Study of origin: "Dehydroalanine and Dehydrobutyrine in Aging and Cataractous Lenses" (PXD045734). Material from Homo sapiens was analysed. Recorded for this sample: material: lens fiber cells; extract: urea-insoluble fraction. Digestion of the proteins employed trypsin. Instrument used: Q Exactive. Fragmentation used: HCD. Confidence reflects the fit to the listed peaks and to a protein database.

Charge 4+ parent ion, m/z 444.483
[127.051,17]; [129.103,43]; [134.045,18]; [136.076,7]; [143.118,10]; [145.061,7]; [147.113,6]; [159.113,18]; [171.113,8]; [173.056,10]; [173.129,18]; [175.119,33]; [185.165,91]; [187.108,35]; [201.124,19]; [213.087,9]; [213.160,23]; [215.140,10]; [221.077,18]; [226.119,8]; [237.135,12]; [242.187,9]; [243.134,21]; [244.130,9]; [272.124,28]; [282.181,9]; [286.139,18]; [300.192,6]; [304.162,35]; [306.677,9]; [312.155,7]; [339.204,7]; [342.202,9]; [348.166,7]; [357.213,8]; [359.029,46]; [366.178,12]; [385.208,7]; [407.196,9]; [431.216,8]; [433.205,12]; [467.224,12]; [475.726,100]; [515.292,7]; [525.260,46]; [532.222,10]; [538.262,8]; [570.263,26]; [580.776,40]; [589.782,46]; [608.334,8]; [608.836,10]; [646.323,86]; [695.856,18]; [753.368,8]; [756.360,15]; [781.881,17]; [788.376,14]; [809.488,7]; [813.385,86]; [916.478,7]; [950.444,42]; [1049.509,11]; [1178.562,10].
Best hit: VLGDVIEVHGK(+58.01)HEER (more likely than not)
Annotation: 143.118 int LG-CO, 145.061 int GD-CO, 171.113 int LG, 173.056 int GD, 175.119 y1, 185.165 a2, 213.160 b2, 215.140 int IE-CO, 237.135 int VH, 242.187 a3, 243.134 int IE, 244.130 int GK(+58.01), 272.124 int GDV, 286.139 int LGD, 304.162 y2, 342.202 int VIE, 348.166 int EVH-H2O, 357.213 a4, 366.178 int EVH, 385.208 b4, 407.196 y6++, 431.216 y10+++, 433.205 y3, 475.726 y7++, 525.260 y8++, 570.263 y4, 580.776 y9-H2O++, 589.782 y9++, 646.323 y10++, 695.856 y11++, 753.368 y12++, 756.360 y5, 781.881 y13++, 813.385 y6, 950.444 y7, 1049.509 y8, 1178.562 y9